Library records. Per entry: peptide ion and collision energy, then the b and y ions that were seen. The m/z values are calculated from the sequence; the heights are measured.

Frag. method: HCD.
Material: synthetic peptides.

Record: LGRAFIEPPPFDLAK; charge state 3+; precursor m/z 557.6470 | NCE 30
147.1128 : 26 "y1+" | 171.1128 : 3 "b2+" | 218.1499 : 14 "y2+" | 273.1634 : 9 "b5++" | 329.7054 : 16 "b6++" | 331.2340 : 35 "y3+"
345.6947 : 26 "y6++" | 394.2211 : 295 "y7++" | 394.2267 : 295 "b7++" | 398.2510 : 13 "b4+" | 442.7475 : 513 "y8++" | 442.7531 : 513 "b8++"
446.2609 : 17 "y4+" | 491.2794 : 14 "b9++" | 545.3195 : 161 "b5+" | 593.3293 : 19 "y5+" | 658.4035 : 222 "b6+" | 690.3821 : 269 "y6+"
787.4349 : 999 "y7+" | 787.4461 : 999 "b7+" | 884.4876 : 329 "y8+" | 884.4988 : 329 "b8+" | 1013.5302 : 5 "y9+"

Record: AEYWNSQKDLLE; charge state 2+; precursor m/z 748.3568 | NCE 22
148.0604 : 403 "y1+" | 201.0870 : 247 "b2+" | 261.1445 : 999 "y2+" | 364.1503 : 319 "b3+" | 374.2286 : 47 "y3+" | 489.2555 : 30 "y4+"
550.2296 : 147 "b4+" | 561.7462 : 599 "b9++" | 566.7853 : 66 "y9++" | 617.3505 : 141 "y5+" | 618.2882 : 811 "b10++" | 648.3170 : 287 "y10++"
664.2725 : 115 "b5+" | 674.8303 : 581 "b11++" | 712.8383 : 13 "y11++" | 745.4091 : 83 "y6+" | 751.3046 : 57 "b6+" | 832.4411 : 193 "y7+"
879.3632 : 63 "b7+" | 946.4840 : 282 "y8+" | 1007.4581 : 30 "b8+" | 1122.4851 : 238 "b9+" | 1132.5634 : 170 "y9+" | 1235.5691 : 839 "b10+"
1295.6266 : 68 "y10+" | 1348.6532 : 146 "b11+"

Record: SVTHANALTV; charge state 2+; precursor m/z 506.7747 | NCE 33
110.0706 : 60 "immonium H" | 118.0863 : 261 "y1+" | 187.1077 : 86 "b2+" | 219.1339 : 683 "y2+" | 288.1554 : 13 "b3+" | 305.6508 : 28 "b6++"
341.1694 : 49 "b7++" | 425.2143 : 132 "b4+" | 448.2352 : 50 "b9++" | 496.2514 : 197 "b5+" | 610.2944 : 275 "b6+" | 681.3315 : 999 "b7+"
794.4155 : 293 "b8+" | 895.4632 : 34 "b9+"

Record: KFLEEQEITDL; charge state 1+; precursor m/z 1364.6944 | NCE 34
247.1288 : 50 "y2+" | 276.1707 : 245 "b2+" | 348.1765 : 150 "y3+" | 389.2547 : 520 "b3+" | 461.2606 : 51 "y4+" | 518.2973 : 549 "b4+"
647.3399 : 751 "b5+" | 775.3985 : 485 "b6+" | 904.4411 : 999 "b7+" | 1017.5251 : 510 "b8+" | 1118.5729 : 79 "b9+" | 1233.5997 : 65 "b10+"

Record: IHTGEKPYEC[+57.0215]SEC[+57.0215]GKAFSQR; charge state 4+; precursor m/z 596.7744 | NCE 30
175.1190 : 26 "y1+" | 251.1503 : 533 "b2+" | 303.1775 : 10 "y2+" | 352.1979 : 59 "b3+" | 368.7086 : 20 "y6++" | 382.2085 : 9 "b7++"
390.2096 : 49 "y3+" | 397.2194 : 25 "y7++" | 463.7402 : 8 "b8++" | 477.2347 : 57 "y8++" | 528.2615 : 8 "b9++" | 537.2780 : 120 "y4+"
541.2293 : 7 "y13+++" | 541.7560 : 11 "y9++" | 573.5802 : 117 "y14+++" | 585.2720 : 42 "y10++" | 608.3151 : 219 "y5+" | 616.2786 : 55 "y15+++"
616.6066 : 43 "b16+++" | 659.2927 : 21 "y16+++" | 665.2874 : 93 "y11++" | 678.2999 : 120 "y17+++" | 711.9825 : 999 "y18+++" | 716.3141 : 39 "b12++"
729.8087 : 96 "y12++" | 737.3262 : 9 "b19+++" | 757.6688 : 41 "y19+++" | 793.4315 : 39 "y7+" | 796.3294 : 14 "b13++" | 811.3403 : 61 "y13++"
824.8401 : 21 "b14++" | 859.8667 : 327 "y14++" | 923.9142 : 22 "y15++" | 924.4062 : 25 "b16++" | 953.4622 : 20 "y8+" | 988.4355 : 9 "y16++"
1016.9462 : 10 "y17++" | 1082.5048 : 8 "y9+" | 1169.5367 : 11 "y10+" | 1215.5463 : 9 "b10+"

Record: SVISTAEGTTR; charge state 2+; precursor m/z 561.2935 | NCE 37
175.1190 : 162 "y1+" | 187.1077 : 364 "b2+" | 276.1666 : 51 "y2+" | 300.1918 : 52 "b3+" | 377.2143 : 21 "y3+" | 387.2238 : 12 "b4+"
434.2358 : 282 "y4+" | 563.2784 : 204 "y5+" | 634.3155 : 278 "y6+" | 735.3632 : 396 "y7+" | 822.3952 : 999 "y8+" | 935.4792 : 504 "y9+"

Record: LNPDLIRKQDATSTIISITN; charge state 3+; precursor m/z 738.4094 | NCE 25
133.0608 : 698 "y1+" | 228.1343 : 276 "b2+" | 234.1084 : 999 "y2+" | 434.2245 : 99 "y4+" | 547.3086 : 73 "y5+" | 777.4177 : 161 "b14++"
833.9598 : 284 "b15++" | 890.5018 : 277 "b16++" | 934.0178 : 425 "b17++" | 990.5599 : 348 "b18++" | 993.5469 : 403 "y18++" | 1041.0837 : 275 "b19++"
1050.5684 : 94 "y19++"

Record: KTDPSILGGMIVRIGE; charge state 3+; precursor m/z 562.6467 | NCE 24
148.0604 : 366 "y1+" | 205.0819 : 147 "y2+" | 318.1660 : 77 "y3+" | 343.7134 : 188 "y6++" | 345.1768 : 38 "b3+" | 378.2185 : 107 "b7++"
406.7292 : 139 "b8++" | 409.2336 : 85 "y7++" | 435.2400 : 146 "b9++" | 437.7444 : 83 "y8++" | 466.2551 : 87 "y9++" | 474.2671 : 222 "y4+"
500.7602 : 110 "b10++" | 522.7972 : 120 "y10++" | 529.2617 : 69 "b5+" | 557.3022 : 208 "b11++" | 573.3355 : 999 "y5+" | 606.8365 : 30 "b12++"
642.3457 : 554 "b6+" | 684.8870 : 190 "b13++" | 686.4196 : 566 "y6+" | 741.4291 : 136 "b14++" | 755.4298 : 211 "b7+" | 769.9398 : 194 "b15++"
812.4512 : 114 "b8+" | 817.4600 : 132 "y7+" | 869.4727 : 379 "b9+" | 874.4815 : 166 "y8+" | 931.5030 : 381 "y9+" | 1000.5132 : 369 "b10+"
1044.5870 : 55 "y10+" | 1113.5973 : 38 "b11+"

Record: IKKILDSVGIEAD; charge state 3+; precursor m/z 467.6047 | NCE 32
134.0448 : 999 "y1+" | 205.0819 : 366 "y2+" | 242.1863 : 74 "b2+" | 370.2813 : 27 "b3+" | 477.8028 : 140 "b9++" | 483.3653 : 22 "b4+"
534.3448 : 79 "b10++" | 596.4494 : 40 "b5+" | 598.8661 : 63 "b11++" | 711.4763 : 31 "b6+" | 798.5084 : 28 "b7+" | 897.5768 : 40 "b8+"
954.5983 : 272 "b9+" | 1067.6823 : 60 "b10+"

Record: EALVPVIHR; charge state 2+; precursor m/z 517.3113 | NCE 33
175.1190 : 75 "y1+" | 201.0870 : 231 "b2+" | 311.1952 : 128 "y5++" | 312.1779 : 19 "y2+" | 314.1711 : 217 "b3+" | 360.7294 : 14 "y6++"
413.2395 : 12 "b4+" | 425.2619 : 48 "y3+" | 524.3303 : 33 "y4+" | 621.3831 : 999 "y5+" | 720.4515 : 106 "y6+" | 833.5356 : 50 "y7+"
859.5036 : 2 "b8+" | 904.5727 : 4 "y8+"

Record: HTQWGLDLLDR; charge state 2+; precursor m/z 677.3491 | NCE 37
175.1190 : 999 "y1+" | 239.1139 : 906 "b2+" | 290.1459 : 65 "y2+" | 367.1725 : 94 "b3+" | 403.2299 : 105 "y3+" | 516.3140 : 957 "y4+"
553.2518 : 38 "b4+" | 631.3409 : 135 "y5+" | 723.3573 : 20 "b6+" | 744.4250 : 100 "y6+" | 801.4465 : 602 "y7+" | 838.3842 : 50 "b7+"
987.5258 : 696 "y8+" | 1115.5844 : 478 "y9+" | 1216.6321 : 532 "y10+"

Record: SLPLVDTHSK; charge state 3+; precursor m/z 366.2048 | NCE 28
147.1128 : 999 "y1+" | 201.1234 : 309 "b2+" | 234.1448 : 136 "y2+" | 236.6293 : 185 "y4++" | 343.6770 : 87 "y6++" | 448.7455 : 415 "y8++"
472.2514 : 238 "y4+" | 587.2784 : 310 "y5+" | 686.3468 : 539 "y6+" | 799.4308 : 280 "y7+"